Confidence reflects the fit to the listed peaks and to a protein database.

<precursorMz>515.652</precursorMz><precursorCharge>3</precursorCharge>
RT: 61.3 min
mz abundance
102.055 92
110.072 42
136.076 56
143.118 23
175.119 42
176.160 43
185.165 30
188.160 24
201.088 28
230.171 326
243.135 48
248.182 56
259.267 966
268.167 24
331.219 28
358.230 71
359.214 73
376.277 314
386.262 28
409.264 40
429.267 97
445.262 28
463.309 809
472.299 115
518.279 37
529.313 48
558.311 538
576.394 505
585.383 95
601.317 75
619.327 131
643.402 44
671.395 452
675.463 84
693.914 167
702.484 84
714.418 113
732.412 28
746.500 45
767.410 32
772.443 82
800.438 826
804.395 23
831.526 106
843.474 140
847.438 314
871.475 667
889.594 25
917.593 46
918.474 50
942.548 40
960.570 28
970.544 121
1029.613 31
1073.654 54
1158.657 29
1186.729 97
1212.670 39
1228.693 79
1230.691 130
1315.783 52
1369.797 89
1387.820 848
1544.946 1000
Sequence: [+229.1629]-ELLEELK[+229.1629]GR
ID confidence: 90%
Formula: C63[13C]8H123N15[15N]2O20; Bond coverage: 6 of 8; Precursor neutral mass: 1543.934 Da; Order not shown by the fragments: L6-G8
Fragment ions:
ion	m/z
p+	1544.95
tag ion	230.17
b5+	843.47
b2+	472.30
y5+	831.53
y8+	1186.73
b3+	585.38
imm(E)	102.06
y4+	702.48
b1+	359.21
y7+	1073.65
y1+	175.12
y6+	960.57
a1+	331.22

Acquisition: Sample source (organism): Bacillus subtilis PY79. Experimental condition: strain: PY79; material: mature spores; extract: high pH reversed-phase peptide fraction; fraction: 4. The digestion used trypsin. The instrument used was Orbitrap Fusion.